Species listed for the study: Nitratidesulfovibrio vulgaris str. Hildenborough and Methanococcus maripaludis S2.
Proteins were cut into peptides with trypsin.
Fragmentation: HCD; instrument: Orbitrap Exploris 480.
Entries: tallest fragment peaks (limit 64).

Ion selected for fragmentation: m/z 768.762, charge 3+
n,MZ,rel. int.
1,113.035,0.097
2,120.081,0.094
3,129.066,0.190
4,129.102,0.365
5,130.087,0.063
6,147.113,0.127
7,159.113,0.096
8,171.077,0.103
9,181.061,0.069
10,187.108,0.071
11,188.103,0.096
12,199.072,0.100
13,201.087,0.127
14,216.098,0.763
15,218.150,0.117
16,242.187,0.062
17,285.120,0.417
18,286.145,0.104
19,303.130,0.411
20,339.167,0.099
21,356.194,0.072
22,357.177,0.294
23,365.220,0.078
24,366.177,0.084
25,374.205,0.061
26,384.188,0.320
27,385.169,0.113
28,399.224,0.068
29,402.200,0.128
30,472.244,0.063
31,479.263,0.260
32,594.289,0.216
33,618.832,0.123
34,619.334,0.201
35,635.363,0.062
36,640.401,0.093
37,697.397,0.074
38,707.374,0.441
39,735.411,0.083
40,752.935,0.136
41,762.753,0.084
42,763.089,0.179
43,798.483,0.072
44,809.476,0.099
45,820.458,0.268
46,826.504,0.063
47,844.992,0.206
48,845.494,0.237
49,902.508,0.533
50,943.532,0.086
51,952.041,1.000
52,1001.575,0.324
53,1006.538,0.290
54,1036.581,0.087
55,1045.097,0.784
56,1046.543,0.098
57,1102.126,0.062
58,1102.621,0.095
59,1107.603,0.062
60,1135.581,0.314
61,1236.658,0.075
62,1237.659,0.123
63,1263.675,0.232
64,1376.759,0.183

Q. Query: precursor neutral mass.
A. The expression (m/z − 1.00728) × 3 evaluates to 2303.264 Da.

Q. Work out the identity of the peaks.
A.
147.11 y1
218.15 y2
365.22 y3
479.26 y4
594.29 y5
707.37 y6
820.46 y7
1006.54 y8
1135.58 y9
1263.68 y10
1376.76 y11
752.94 y12^2
809.48 y13^2
844.99 y14^2
902.51 y15^2
952.04 y16^2
1001.58 y17^2
1045.10 y18^2
216.10 b2
303.13 b3
402.20 b4
129.10 y1-H2O
130.09 y1-NH3
943.53 y16-NH3^2
1036.58 y18-NH3^2
199.07 b2-NH3
285.12 b3-H2O
384.19 b4-H2O
385.17 b4-NH3
188.10 a2
374.21 a4
762.75 parent-H2O^3
763.09 parent-NH3^3
159.11 internal-SV-CO
187.11 internal-SV
242.19 internal-LK
399.22 internal-VDAL
120.08 immonium F
845.49 y14^2+i

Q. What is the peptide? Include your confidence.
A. TNSVVDALKLKEWILDNFAK (99%)